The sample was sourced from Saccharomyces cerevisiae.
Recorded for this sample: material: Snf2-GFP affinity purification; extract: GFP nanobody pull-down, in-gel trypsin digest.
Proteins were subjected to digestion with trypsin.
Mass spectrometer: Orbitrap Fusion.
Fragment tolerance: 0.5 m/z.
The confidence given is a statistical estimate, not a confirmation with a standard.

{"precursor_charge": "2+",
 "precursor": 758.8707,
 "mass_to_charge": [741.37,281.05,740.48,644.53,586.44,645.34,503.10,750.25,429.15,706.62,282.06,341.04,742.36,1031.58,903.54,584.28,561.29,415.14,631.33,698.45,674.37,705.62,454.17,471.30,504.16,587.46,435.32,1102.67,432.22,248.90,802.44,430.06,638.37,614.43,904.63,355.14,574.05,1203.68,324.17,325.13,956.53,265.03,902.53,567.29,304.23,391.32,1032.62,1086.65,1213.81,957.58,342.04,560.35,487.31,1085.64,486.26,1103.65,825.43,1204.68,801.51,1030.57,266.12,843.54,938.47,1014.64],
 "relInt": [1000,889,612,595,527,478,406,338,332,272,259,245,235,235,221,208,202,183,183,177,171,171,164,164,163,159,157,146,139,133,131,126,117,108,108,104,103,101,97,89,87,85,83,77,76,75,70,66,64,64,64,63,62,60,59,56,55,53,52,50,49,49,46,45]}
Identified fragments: [(304.23, "y2 +Q[+0.9840]R"), (432.22, "y3 +Q"), (561.29, "y4 +E"), (674.37, "y5 +L"), (802.44, "y6 +Q"), (903.54, "y7 +T"), (1031.58, "y8 +Q"), (1102.67, "y9 +A"), (1203.68, "y10 +T"), (415.14, "b4"), (486.26, "b5 +A"), (614.43, "b6 +Q"), (843.54, "b8 +TQ"), (956.53, "b9 +L"), (1014.64, "y8-NH3"), (825.43, "b8-H2O"), (938.47, "b9-H2O"), (750.25, "precursor-H2O²⁺"), (904.63, "y7 isotope"), (957.58, "b9 isotope"), (1032.62, "y8 isotope"), (1103.65, "y9 isotope"), (1204.68, "y10 isotope")]
Proposed peptide: GQQTAQTQLEQQ[+0.9840]R, 90%; or GQQTAQTQLEQ[+0.9840]QR, 10%
These differ only in where the modification sits.
Elemental formula: C60H101N21O25
Precursor error: -0.6 ppm
Explained intensity: 23%
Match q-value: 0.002
Protein: SWI/SNF chromatin-remodeling complex subunit SNF5 (SNF5, P18480)
Organism: Saccharomyces cerevisiae
Precursor neutral mass: 1515.727 Da